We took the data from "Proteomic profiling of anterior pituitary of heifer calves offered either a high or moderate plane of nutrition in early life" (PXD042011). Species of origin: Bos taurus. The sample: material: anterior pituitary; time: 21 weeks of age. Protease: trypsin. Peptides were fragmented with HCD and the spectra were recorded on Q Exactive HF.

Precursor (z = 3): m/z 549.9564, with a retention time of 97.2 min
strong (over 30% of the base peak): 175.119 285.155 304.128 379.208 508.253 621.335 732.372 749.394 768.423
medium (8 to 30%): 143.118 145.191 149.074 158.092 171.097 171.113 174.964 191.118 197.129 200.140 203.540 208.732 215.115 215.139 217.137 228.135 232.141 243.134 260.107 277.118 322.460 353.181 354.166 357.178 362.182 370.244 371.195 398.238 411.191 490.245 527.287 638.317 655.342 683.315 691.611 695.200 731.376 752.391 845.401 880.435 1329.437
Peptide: VANLEQLMQLEFGR (high, 99%)
Molecular formula: C72H118N20O22S
Intensity explained: 78%
From protein: Collagen alpha-3(VI) chain (COL6A3, E1BB91)
Position in protein: 1984-1997
Measured neutral mass: 1646.847 Da
Order not shown by the fragments: V1-A2
Peak labels: a2 = 143.118, y1-NH3 = 158.092, b2 = 171.113, y1 = 175.119, int. NL-CO = 200.140, y2-NH3 = 215.115, int. LE-CO = 215.139, int. NL = 228.135, y2 = 232.141, int. LE = 243.134, int. MQ = 260.107, int. EF = 277.118, b3 = 285.155, int. LEQ-H2O = 353.181, int. NLE = 357.178, y3-NH3 = 362.182, a4 = 370.244, int. LEQ = 371.195, y3 = 379.208, b4 = 398.238, y4-H2O = 490.245, y4 = 508.253, b5 = 527.287, y5 = 621.335, b6-NH3 = 638.317, b6 = 655.342, y6-H2O = 731.376, y6-NH3 = 732.372, y6 = 749.394, b7 = 768.423, y7 = 880.435